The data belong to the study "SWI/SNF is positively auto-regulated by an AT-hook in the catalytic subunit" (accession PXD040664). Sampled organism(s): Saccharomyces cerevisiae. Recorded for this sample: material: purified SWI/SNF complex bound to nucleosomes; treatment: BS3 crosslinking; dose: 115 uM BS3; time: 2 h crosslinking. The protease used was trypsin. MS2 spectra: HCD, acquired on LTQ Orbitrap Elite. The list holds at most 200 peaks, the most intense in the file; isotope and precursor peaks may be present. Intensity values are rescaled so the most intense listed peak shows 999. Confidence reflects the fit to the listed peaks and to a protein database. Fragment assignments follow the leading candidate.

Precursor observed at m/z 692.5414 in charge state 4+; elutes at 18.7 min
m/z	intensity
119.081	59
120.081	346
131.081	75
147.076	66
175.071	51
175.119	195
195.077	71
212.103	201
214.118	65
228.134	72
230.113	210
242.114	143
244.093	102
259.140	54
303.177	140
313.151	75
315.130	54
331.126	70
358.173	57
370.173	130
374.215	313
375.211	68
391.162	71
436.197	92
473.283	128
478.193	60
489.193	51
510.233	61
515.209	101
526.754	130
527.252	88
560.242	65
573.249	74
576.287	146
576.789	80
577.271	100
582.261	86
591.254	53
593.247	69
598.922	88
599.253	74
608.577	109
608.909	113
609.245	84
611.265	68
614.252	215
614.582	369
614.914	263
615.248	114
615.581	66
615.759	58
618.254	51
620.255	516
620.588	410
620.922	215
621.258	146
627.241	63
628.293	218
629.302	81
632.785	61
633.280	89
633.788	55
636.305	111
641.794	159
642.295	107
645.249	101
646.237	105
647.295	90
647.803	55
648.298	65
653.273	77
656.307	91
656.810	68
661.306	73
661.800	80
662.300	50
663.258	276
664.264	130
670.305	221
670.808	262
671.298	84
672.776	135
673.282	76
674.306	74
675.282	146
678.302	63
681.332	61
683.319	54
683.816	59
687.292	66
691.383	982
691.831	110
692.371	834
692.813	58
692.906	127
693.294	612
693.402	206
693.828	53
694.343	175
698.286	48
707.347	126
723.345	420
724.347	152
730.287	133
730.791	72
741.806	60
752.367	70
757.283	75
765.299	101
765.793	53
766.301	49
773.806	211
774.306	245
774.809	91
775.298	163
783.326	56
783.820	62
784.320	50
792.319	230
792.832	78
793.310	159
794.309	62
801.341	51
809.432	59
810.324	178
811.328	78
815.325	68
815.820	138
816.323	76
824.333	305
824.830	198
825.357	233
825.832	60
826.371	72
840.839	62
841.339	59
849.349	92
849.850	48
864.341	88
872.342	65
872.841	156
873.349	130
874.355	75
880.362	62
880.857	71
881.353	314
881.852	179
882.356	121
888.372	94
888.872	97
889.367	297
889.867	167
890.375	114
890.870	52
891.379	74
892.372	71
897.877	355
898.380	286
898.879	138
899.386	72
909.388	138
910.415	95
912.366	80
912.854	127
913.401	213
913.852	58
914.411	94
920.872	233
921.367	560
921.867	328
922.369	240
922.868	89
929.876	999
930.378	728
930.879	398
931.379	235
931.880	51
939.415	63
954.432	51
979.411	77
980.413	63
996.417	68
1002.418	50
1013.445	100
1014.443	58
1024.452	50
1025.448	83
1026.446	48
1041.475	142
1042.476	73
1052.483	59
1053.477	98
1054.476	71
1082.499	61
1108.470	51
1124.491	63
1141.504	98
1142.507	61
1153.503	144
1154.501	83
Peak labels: 120.08 is imm(F), 147.08 is a2+, 175.07 is b2+, 175.12 is y1+, 212.10 is int(PN), 244.09 is b3-H2O+, 313.15 is int(PNT), 315.13 is b4-H2O+, 331.13 is int(SNE), 391.16 is int(NEF), 436.20 is y3+, 478.19 is int(SNEF), 515.21 is int(PNTSD), 573.25 is y4+, 615.76 is y10++, 620.26 is y16+++, 620.59 is y16+++ 13C, 620.92 is y16+++ 13C2, 621.26 is y16+++ 13C3, 645.25 is b7-H2O+, 646.24 is b7-NH3+, 653.27 is y17+++, 663.26 is b7+, 664.26 is b7+ 13C, 672.78 is y11++, 673.28 is y11++ 13C, 687.29 is y5+, 698.29 is y12-CH4SO++, 730.29 is y12++, 730.79 is y12++ 13C, 741.81 is y13-CH4SO++, 765.30 is y13-NH3++, 773.81 is y13++, 774.31 is y13++ 13C, 774.81 is y13++ 13C2, 783.33 is y20+++, 792.32 is b8-H2O+, 793.31 is b8-NH3+, 794.31 is b8-NH3+ 13C, 801.34 is y6+, 810.32 is b8+, 811.33 is b8+ 13C, 815.33 is y14-H2O++, 815.82 is y14-NH3++, 816.32 is y14-NH3++ 13C, 824.33 is y14++, 824.83 is y14++ 13C, 849.35 is y15-CH4SO++, 849.85 is y15-CH4SO++ 13C, 872.34 is y15-H2O++, 872.84 is y15-NH3++, 873.35 is y15-NH3++ 13C, 881.35 is y15++, 881.85 is y15++ 13C, 882.36 is y15++ 13C2, 888.37 is y7+, 897.88 is y16-CH4SO++, 898.38 is y16-CH4SO++ 13C, 898.88 is y16-CH4SO++ 13C2, 899.39 is y16-CH4SO++ 13C3, 909.39 is b9+, 920.87 is y16-H2O++, 921.37 is y16-NH3++, 921.87 is y16-NH3++ 13C, 922.37 is y16-NH3++ 13C2, 922.87 is y16-NH3++ 13C3, 929.88 is y16++, 930.38 is y16++ 13C, 930.88 is y16++ 13C2, 931.38 is y16++ 13C3, 979.41 is y17++, 1002.42 is y8+, 1108.47 is y19-H2O++
Candidate peptides:
* SSSASNEFVPNTSDNNNNSNNHNM[Oxidation]R (prob. 0.99)
Modified residues: oxidation on M24
Molecular formula: C106H163N39O47S
Precursor mass error: +2.9 ppm
Intensity explained: 46%
Backbone bonds with an ion: 18 of 24
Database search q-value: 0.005
From protein: SWI/SNF chromatin-remodeling complex subunit SWI1 (SWI1, P09547)
Taxon: Saccharomyces cerevisiae
Neutral mass: 2766.136 Da
Residues whose order the peaks leave open: S3-S5, N6-E7, N23-M24